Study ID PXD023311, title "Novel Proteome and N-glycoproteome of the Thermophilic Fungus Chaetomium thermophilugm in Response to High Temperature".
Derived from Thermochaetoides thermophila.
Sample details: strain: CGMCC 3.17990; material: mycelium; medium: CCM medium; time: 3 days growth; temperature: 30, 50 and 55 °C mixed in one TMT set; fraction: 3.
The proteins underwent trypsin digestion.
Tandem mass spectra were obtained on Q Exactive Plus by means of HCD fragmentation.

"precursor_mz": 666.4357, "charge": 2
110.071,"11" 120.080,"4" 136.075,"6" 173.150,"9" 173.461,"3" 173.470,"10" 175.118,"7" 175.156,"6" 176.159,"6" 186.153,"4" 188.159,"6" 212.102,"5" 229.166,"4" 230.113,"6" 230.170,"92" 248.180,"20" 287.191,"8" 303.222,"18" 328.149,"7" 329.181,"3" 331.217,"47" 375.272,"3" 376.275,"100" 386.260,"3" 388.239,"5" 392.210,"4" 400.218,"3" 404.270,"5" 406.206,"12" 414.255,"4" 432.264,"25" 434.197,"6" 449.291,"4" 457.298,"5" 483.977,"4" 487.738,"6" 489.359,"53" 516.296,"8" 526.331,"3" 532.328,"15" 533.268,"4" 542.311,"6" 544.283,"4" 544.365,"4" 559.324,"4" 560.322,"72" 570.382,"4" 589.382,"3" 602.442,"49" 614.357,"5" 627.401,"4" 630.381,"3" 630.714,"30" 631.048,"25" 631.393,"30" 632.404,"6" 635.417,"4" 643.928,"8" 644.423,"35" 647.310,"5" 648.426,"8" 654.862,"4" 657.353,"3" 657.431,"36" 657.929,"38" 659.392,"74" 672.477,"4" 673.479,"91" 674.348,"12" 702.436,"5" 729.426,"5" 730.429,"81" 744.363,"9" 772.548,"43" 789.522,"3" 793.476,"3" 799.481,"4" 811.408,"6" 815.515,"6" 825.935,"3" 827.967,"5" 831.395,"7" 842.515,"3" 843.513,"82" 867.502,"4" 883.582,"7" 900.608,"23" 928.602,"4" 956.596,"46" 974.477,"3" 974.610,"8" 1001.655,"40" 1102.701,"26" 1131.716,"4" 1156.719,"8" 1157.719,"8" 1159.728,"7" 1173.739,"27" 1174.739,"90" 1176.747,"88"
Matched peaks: 376.28: y1 +K(tmt); 489.36: y2 +I; 602.44: y3 +L; 673.48: y4 +A; 772.55: y5 +V; 900.61: y6 +Q; 1001.66: y7 +T; 331.22: b1 +(tmt)-T; 432.26: b2 +T; 560.32: b3 +Q; 659.39: b4 +V; 730.43: b5 +A; 843.51: b6 +L; 956.60: b7 +I; 883.58: y6-NH3; 414.26: b2-H2O; 542.31: b3-H2O; 303.22: a1; 404.27: a2; 532.33: a3; 631.39: a4; 702.44: a5; 815.52: a6; 928.60: a7; 657.43: parent-H2O^2; 657.93: parent-NH3^2; 212.10: internal TQ-H2O; 230.11: internal TQ; 329.18: internal TQV; 400.22: internal TQVA; 230.17: tag ion
Peptide call: (tmt)-TTQVALIK(tmt) (prob. 99%)
PTMs: a TMT 6/10/11-plex tag on the N-terminus and a TMT 6/10/11-plex tag on K8
Share of listed intensity explained: 62%
Backbone bonds with an ion: 7 of 7
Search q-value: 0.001
Species: Chaetomium thermophilum
Termini: one end was not made by the enzyme
Order not shown by the fragments: none